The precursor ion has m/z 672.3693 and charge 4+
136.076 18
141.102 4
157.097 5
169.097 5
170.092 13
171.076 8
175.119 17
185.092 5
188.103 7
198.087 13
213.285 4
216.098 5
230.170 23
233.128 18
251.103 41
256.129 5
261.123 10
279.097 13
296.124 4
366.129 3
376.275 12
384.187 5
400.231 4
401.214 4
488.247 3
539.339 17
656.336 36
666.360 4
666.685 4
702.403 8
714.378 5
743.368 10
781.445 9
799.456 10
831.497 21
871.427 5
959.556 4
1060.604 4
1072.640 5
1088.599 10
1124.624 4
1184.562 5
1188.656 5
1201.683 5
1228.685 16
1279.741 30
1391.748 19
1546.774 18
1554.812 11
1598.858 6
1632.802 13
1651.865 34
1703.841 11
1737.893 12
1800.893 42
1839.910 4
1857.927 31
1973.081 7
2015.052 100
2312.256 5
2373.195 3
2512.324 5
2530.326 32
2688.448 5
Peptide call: [TMT6plex]-K[TMT6plex]GGEEEPEATK[TMT6plex]EPLEAER (confidence 0.90)
Modified residues: a TMT 6/10/11-plex tag on the N-terminus, a TMT 6/10/11-plex tag on K1 and a TMT 6/10/11-plex tag on K11; Elemental formula: C107[13C]12H195N26[15N]3O40; Theoretical neutral mass: 2685.4430 Da; Mass error: +1.9 ppm; Bonds covered: 5 of 17; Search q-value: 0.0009; From protein: Paralemmin-3 (PALM3, A6NDB9); Location: 491-508; Organism: Homo sapiens; Neutral mass: 2685.448 Da; Residues the ladder does not order: K1-E5, P7-E12, P13-E15, A16-E17
Peak assignments: {"175.12": "y1+ +R", "188.10": "y3++ +AE", "714.38": "y6+ +PLE", "1598.86": "y12+", "959.56": "b5+", "1088.60": "b6+ +E", "1973.08": "b12+", "2312.26": "b15+ +PLE", "2512.32": "b17+ +AE", "1839.91": "y14-NH3+", "1060.60": "a6+", "230.17": "whole tag"}

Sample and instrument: The sample was prepared from Homo sapiens. Experimental condition: material: esophageal biopsy; multiplexed: Barrett's esophagus, paired adjacent normal and non-Barrett's control biopsies. Protein digestion was performed with trypsin. Analysis was carried out on Q Exactive HF-X. Multiply charged fragments may be listed at their singly charged m/z, since the data were charge-deconvoluted.